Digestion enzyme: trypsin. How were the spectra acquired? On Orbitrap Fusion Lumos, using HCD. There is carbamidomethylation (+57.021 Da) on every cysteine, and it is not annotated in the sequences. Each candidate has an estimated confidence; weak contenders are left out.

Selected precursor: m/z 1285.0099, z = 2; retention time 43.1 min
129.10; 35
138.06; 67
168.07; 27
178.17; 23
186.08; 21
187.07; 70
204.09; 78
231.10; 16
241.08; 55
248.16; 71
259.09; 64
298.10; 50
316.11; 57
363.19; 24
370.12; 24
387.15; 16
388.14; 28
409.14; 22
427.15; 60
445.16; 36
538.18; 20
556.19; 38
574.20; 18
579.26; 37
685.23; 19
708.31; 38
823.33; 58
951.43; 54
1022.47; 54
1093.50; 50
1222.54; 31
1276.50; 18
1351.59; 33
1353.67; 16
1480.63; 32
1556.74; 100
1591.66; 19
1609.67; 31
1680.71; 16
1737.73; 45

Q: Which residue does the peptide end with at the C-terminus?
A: Lysine, symbol K.

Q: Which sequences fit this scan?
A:
* EEGEEEEGAEEEEAAKDESEDTK (confidence 99%)

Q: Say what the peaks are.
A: 248.16: y2, 363.19: y3, 579.26: y5, 708.31: y6, 823.33: y7, 951.43: y8, 1022.47: y9, 1093.50: y10, 1222.54: y11, 1351.59: y12, 1480.63: y13, 1609.67: y14, 1680.71: y15, 1737.73: y16, 259.09: b2, 316.11: b3, 445.16: b4, 574.20: b5, 129.10: y1-H2O, 1591.66: y14-H2O, 241.08: b2-H2O, 298.10: b3-H2O, 427.15: b4-H2O, 556.19: b5-H2O, 685.23: b6-H2O, 231.10: a2, 1276.50: prec-NH3 2+, 187.07: internal EG, 370.12: internal EEE-H2O, 387.15: internal EEGA, 388.14: internal EEE

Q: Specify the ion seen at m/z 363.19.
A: m/z 363.19 is assigned as y3, that is, the last 3 residues (DTK), charge 1+.

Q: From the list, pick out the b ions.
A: b2, b3, b4 and b5.

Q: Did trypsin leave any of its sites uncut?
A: The chain stayed uncut after K16, which makes 1.

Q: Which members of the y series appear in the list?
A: y2, y3, y5, y6, y7, y8, y9, y10, y11, y12, y13, y14, y15 and y16.